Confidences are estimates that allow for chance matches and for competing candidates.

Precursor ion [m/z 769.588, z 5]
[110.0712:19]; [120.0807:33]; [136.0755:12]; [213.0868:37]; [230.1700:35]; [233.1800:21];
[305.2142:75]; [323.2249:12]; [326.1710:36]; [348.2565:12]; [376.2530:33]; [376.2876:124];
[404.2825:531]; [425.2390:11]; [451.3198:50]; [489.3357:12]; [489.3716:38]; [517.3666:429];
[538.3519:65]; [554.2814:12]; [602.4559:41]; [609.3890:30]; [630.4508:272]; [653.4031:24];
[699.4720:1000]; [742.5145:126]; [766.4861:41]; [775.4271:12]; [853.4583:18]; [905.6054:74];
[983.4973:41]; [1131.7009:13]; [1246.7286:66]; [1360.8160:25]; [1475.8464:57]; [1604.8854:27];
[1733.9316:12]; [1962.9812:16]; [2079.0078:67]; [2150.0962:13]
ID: [TMTpro]-APK[TMTpro]PEDIDEEDDDVPDLVENFDEASK[TMTpro] - good, 90%
Modifications: a TMTpro tag on the N-terminus, a TMTpro tag on K3 and a TMTpro tag on K26
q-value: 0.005
Protein match: Transcription factor BTF3 (Btf3l4, A0ABK0LKW9)
Taxon: Rattus norvegicus
Assigned peaks:
ion	m/z
immonium F	120.0807
tag ion	305.2142
a1	348.2565
b1	376.2530
y1	451.3198
y2	538.3519
y3	609.3890
y5	853.4583
b3	905.6054
y6-NH3	983.4973
b5	1131.7009
b6	1246.7286
b12	1962.9812

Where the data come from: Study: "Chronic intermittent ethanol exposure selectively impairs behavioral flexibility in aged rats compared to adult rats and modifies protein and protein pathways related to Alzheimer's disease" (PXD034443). In terms of species, the sample is from Rattus norvegicus. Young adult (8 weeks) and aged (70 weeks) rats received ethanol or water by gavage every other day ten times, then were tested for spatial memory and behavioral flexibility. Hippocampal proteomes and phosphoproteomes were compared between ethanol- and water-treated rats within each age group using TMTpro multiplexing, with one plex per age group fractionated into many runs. Sample conditions: material: hippocampus; time: aged (70 weeks old at start); tmt mix: ethanol gavage and water gavage rats; fraction: 11. The digestion used trypsin. Data acquired on Q Exactive HF.